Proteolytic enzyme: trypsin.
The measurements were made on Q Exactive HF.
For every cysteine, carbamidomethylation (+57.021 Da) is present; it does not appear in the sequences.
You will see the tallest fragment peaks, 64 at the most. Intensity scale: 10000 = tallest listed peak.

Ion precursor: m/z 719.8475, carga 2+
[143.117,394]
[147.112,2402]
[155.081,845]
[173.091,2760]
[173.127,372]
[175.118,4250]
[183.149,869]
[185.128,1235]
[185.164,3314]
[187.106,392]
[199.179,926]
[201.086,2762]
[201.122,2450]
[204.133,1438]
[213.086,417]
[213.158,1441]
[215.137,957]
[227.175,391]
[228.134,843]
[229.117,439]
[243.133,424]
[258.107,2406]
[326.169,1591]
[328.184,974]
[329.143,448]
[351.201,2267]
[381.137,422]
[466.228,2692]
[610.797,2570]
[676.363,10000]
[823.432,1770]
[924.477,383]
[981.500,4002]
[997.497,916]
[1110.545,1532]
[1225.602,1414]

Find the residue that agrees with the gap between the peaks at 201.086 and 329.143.
The interval measures 128.057 and matches glutamine (Q), residue mass 128.059.

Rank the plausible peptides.
1. AEQEGTFPIDFGK (prob. 99%)

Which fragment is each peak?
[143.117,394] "unassigned"
[147.112,2402] "y1"
[155.081,845] "unassigned"
[173.091,2760] "a2"
[173.127,372] "unassigned"
[175.118,4250] "unassigned"
[183.149,869] "unassigned"
[185.128,1235] "unassigned"
[185.164,3314] "unassigned"
[187.106,392] "y2-NH3"
[199.179,926] "unassigned"
[201.086,2762] "b2"
[201.122,2450] "ID-CO internal"
[204.133,1438] "y2"
[213.086,417] "unassigned"
[213.158,1441] "unassigned"
[215.137,957] "unassigned"
[227.175,391] "unassigned"
[228.134,843] "unassigned"
[229.117,439] "ID internal"
[243.133,424] "unassigned"
[258.107,2406] "EQ internal"
[326.169,1591] "PID internal"
[328.184,974] "unassigned"
[329.143,448] "b3"
[351.201,2267] "y3"
[381.137,422] "unassigned"
[466.228,2692] "y4"
[610.797,2570] "y11-H2O++"
[676.363,10000] "y6"
[823.432,1770] "y7"
[924.477,383] "y8"
[981.500,4002] "y9"
[997.497,916] "unassigned"
[1110.545,1532] "y10"
[1225.602,1414] "unassigned"

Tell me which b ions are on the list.
b2 and b3.

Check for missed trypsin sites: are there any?
Missed cleavages: none.

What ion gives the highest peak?
Ion: y6. m/z: 676.363. Corresponds to the last 6 residues (PIDFGK), charge 1+.